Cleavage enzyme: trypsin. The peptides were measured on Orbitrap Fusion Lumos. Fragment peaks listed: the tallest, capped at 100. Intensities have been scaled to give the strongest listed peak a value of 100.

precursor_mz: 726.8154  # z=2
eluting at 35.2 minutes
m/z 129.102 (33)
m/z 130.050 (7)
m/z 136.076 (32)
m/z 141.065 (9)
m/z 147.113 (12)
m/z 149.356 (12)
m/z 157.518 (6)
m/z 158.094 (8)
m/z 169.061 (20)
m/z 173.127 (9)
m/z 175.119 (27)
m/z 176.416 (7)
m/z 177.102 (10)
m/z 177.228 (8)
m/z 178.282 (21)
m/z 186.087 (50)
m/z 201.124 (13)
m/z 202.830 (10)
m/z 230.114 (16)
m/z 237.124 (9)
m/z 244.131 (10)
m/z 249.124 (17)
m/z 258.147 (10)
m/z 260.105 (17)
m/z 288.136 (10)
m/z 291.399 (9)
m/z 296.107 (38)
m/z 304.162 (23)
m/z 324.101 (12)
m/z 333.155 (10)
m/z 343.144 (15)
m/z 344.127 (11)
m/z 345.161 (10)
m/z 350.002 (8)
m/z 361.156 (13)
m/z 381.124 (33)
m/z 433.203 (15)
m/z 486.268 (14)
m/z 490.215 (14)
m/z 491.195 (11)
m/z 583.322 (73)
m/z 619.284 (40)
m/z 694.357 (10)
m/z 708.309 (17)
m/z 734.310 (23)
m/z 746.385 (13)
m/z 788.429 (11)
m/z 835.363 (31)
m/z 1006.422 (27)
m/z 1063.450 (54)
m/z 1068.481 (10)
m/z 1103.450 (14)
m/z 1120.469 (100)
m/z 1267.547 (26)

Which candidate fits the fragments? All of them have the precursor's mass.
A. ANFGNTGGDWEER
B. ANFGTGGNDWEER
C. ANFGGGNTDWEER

Final answer: C, ANFGGGNTDWEER. Matched b and y ions stand at 10 for A, 10 for B and 12 for C.

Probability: 0.99
Peak annotations:
ion	m/z
y10	1120.47
y9	1063.45
b2	186.09
y4	619.28
y6	835.36
y1	175.12
y8	1006.42
y11	1267.55
y5	734.31
y2	304.16
b2-NH3	169.06
y3	433.20
y10-NH3	1103.45
b3	333.16
a2	158.09